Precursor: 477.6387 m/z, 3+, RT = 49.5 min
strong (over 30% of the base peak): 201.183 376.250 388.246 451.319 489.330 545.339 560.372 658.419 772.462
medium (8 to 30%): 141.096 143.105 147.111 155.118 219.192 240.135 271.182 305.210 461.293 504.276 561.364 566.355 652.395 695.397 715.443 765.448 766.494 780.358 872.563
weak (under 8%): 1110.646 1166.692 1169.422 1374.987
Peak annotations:
intact tag 305.210
b1 376.250
b2 489.330
y5 545.339
b3 560.372
y6 658.419
y7 715.443
y8 772.462
Candidate: (+304.21)-ALAVGGLGSIIR - very high, 99%
Mods: an iTRAQ 8-plex tag on the N-terminus
Formula: C57[13C]7H115N18[15N]O17
Calculated mass: 1429.8924 Da
Precursor mass error: +1.3 ppm
Backbone bonds with an ion: 7 of 11
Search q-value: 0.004
Source protein: Actin-related protein 2/3 complex subunit 5-like protein (ARPC5L, Q9BPX5)
Protein positions: 134-145
Precursor neutral mass: 1429.894 Da
Order not shown by the fragments: G8-R12

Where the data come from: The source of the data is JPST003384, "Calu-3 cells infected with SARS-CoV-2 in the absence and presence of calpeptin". Taxon: Homo sapiens. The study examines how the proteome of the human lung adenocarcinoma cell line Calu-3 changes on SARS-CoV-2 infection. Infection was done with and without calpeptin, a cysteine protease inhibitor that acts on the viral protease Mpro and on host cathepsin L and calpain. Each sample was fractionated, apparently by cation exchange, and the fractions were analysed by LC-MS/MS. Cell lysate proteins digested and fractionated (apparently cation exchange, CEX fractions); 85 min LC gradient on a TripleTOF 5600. The sample: strain: Calu-3; material: cells. Digestion protease: trypsin. Run on TripleTOF 5600.